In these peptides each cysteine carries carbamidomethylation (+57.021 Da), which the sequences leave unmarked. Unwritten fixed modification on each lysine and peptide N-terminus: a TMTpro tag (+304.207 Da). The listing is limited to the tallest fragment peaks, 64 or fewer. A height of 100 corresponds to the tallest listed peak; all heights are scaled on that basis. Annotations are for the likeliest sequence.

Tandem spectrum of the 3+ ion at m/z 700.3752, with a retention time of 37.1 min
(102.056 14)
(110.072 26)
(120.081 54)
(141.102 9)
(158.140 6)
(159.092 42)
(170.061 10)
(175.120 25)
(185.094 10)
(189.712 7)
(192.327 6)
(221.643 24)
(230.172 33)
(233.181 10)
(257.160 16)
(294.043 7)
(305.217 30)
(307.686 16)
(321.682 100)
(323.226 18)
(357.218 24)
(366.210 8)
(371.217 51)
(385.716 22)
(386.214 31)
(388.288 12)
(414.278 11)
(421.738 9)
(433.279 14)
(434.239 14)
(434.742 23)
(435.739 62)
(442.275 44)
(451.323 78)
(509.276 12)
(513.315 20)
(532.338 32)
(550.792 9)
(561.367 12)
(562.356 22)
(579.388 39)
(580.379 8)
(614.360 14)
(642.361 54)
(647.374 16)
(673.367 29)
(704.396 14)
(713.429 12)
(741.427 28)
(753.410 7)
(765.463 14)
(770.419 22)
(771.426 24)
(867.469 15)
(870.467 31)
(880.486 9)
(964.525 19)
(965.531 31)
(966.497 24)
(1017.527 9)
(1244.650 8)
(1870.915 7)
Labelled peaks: 451.32 [y1]; 579.39 [y2]; 765.46 [y3]; 880.49 [y4]; 442.28 [b1]; 221.64 [b1++]; 513.32 [b2]; 257.16 [b2++]; 642.36 [b3]; 321.68 [b3++]; 741.43 [b4]; 371.22 [b4++]; 870.47 [b5]; 435.74 [b5++]; 1017.53 [b6]; 509.28 [b6++]; 562.36 [y2-NH3]; 964.53 [y5-NH3]; 550.79 [b7-H2O++]; 414.28 [a1]; 614.36 [a3]; 713.43 [a4]; 102.06 [immonium E]; 110.07 [immonium H]; 120.08 [immonium F]; 159.09 [immonium W]; 305.22 [intact tag]
Possible sequences:
1. HAEVEFTTDWQK, 99%
Modified residues: only the fixed ones
Formula: C83[13C]14H145N19[15N]4O28
Calculated mass: 2098.0980 Da
Error: +2.7 ppm
Bond coverage: 10 of 11
Source protein: CCA tRNA nucleotidyltransferase 1, mitochondrial (Trnt1, Q8K1J6)
Protein positions: 135-146

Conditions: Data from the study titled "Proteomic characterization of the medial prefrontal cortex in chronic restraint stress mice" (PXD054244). Source organism: Mus musculus. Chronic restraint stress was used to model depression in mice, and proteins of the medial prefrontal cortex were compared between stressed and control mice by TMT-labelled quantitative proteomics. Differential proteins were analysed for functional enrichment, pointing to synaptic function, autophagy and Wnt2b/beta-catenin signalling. Recorded for this sample: material: medial prefrontal cortex. Enzyme: trypsin. Spectra were acquired on Orbitrap Fusion Lumos.